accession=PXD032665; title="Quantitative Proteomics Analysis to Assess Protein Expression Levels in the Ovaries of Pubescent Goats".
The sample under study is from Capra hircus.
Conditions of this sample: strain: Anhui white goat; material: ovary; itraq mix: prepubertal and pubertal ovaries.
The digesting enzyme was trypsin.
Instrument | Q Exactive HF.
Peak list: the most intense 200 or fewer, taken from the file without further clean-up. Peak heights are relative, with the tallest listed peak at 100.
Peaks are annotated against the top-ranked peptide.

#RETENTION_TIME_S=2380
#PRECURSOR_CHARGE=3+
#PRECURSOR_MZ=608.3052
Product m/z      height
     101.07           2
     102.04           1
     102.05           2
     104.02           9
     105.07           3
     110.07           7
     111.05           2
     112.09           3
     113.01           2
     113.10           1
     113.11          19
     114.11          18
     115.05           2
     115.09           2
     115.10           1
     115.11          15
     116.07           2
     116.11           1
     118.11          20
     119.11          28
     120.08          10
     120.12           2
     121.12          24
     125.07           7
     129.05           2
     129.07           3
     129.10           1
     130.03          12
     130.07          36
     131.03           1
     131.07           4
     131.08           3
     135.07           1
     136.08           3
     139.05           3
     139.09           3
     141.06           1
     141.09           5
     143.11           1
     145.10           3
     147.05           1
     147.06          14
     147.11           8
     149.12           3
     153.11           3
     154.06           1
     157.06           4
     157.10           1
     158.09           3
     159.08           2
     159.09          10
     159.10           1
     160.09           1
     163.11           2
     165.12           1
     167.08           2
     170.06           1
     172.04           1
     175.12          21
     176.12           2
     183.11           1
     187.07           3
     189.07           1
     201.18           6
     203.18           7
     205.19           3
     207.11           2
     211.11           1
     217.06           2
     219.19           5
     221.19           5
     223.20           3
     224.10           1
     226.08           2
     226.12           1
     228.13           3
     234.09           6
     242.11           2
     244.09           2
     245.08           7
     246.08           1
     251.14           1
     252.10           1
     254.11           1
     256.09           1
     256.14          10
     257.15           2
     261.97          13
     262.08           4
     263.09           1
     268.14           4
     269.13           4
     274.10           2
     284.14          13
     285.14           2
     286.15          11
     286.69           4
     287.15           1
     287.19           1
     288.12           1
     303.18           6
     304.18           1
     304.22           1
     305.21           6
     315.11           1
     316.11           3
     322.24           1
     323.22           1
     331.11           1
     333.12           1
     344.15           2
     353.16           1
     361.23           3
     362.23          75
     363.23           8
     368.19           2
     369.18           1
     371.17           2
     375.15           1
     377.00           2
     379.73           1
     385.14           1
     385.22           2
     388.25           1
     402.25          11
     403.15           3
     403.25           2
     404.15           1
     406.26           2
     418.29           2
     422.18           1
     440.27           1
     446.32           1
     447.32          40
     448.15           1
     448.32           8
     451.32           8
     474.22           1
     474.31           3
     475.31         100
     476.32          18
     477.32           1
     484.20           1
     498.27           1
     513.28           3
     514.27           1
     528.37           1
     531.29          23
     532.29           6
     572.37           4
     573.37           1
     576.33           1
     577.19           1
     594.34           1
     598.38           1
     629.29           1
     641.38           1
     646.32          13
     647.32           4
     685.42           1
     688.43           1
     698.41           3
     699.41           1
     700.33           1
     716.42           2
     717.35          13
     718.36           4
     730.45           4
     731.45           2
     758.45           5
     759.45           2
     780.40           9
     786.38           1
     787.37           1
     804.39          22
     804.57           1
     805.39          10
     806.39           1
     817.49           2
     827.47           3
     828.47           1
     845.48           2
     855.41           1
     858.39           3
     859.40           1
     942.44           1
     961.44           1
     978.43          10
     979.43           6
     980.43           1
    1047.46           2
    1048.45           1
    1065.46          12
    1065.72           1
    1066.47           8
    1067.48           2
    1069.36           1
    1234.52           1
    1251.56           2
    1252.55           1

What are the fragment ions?
175.12 y1; 303.18 y2; 402.25 y3; 531.29 y4; 646.32 y5; 717.35 y6; 804.39 y7; 978.43 y8; 1065.46 y9; 475.31 b2; 572.37 b3; 758.45 b4; 845.48 b5; 158.09 y1-17; 286.15 y2-17; 385.22 y3-17; 513.28 y4-18; 629.29 y5-17; 700.33 y6-17; 786.38 y7-18; 1047.46 y9-18; 1234.52 y10-17; 827.47 b5-18; 447.32 a2; 730.45 a4; 817.49 a5; 131.08 SA-28 internal; 141.06 SA-18 internal; 159.08 SA internal; 187.07 AD internal; 228.13 VQ internal; 234.09 SC(+71.04)-28 internal; 245.08 DE internal; 256.09 SAD-18 internal; 256.14 PW-28 internal; 262.08 SC(+71.04) internal; 274.10 SAD internal; 284.14 PW internal; 315.11 C(+71.04)SA-18 internal; 316.11 ADE internal; 333.12 C(+71.04)SA internal; 344.15 DEV internal; 353.16 PWS-18 internal; 371.17 PWS internal; 403.15 SADE internal; 448.15 C(+71.04)SAD internal; 101.07 immonium Q; 102.05 immonium E; 112.09 immonium R-17; 159.09 immonium W; 113.11 tag reporter; 114.11 tag reporter; 115.11 tag reporter; 116.11 tag reporter; 118.11 tag reporter; 119.11 tag reporter; 120.12 tag reporter; 121.12 tag reporter; 160.09 immonium W iso1; 176.12 y1 iso1; 246.08 DE internal iso1; 257.15 PW-28 internal iso1; 263.09 SC(+71.04) internal iso1; 285.14 PW internal iso1; 287.15 y2-17 iso1; 304.18 y2 iso1; 403.25 y3 iso1; 404.15 SADE internal iso1; 448.32 a2 iso1; 476.32 b2 iso1; 477.32 b2 iso2; 532.29 y4 iso1; 573.37 b3 iso1; 647.32 y5 iso1; 718.36 y6 iso1; 731.45 a4 iso1; 759.45 b4 iso1; 805.39 y7 iso1; 806.39 y7 iso2; 828.47 b5-18 iso1; 979.43 y8 iso1; 980.43 y8 iso2; 1048.45 y9-18 iso1; 1066.47 y9 iso1; 1067.48 y9 iso2

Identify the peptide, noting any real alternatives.
(+304.21)-GLPWSC(+71.04)SADEVQR
Assignment confidence: 90%